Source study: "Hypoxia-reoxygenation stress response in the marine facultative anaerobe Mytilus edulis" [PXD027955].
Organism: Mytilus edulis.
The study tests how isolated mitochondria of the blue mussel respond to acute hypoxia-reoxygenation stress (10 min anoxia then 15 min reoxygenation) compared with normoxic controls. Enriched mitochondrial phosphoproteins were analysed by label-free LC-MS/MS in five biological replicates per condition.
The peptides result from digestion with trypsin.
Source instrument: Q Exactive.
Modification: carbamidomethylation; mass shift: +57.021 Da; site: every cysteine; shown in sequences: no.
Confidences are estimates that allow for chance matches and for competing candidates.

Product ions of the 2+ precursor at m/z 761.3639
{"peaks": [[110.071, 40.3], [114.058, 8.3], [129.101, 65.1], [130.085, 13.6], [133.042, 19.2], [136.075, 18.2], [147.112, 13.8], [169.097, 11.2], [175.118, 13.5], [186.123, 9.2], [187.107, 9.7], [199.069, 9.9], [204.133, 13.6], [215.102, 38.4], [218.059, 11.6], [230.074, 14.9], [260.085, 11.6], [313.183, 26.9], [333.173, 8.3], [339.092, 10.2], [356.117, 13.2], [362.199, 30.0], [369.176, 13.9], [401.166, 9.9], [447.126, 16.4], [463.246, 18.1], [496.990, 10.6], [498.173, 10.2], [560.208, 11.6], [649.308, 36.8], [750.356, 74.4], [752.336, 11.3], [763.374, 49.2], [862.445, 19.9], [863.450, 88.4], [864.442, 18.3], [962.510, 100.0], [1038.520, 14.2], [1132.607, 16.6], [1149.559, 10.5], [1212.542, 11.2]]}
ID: NDCGIIVTGETSAGK
Estimated probability: 0.98
Not ruled out: none close
PTMs: only the fixed ones; Formula: C61H104N18O25S; Theoretical neutral mass: 1520.7141 Da; Precursor mass error: -0.5 ppm; Intensity explained: 49%; Cleavages seen: 10 of 14; Protein: Dynamin N-terminal domain-containing protein (MEDL_51299, A0A8S3U0P9); Position in protein: 45-59; Order not shown by the fragments: N1-D2, I6-V7, G9-E10, S12-A13
Peak identities: 129.101 y1-H2O | 130.085 y1-NH3 | 133.042 C(cam) immonium | 147.112 y1 | 186.123 y2-H2O | 187.107 y2-NH3 | 204.133 y2 | 230.074 b2 | 362.199 y4 | 447.126 b4 | 463.246 y5 | 560.208 b5 | 649.308 y7 | 750.356 y8 | 962.510 y10 | 1132.607 y12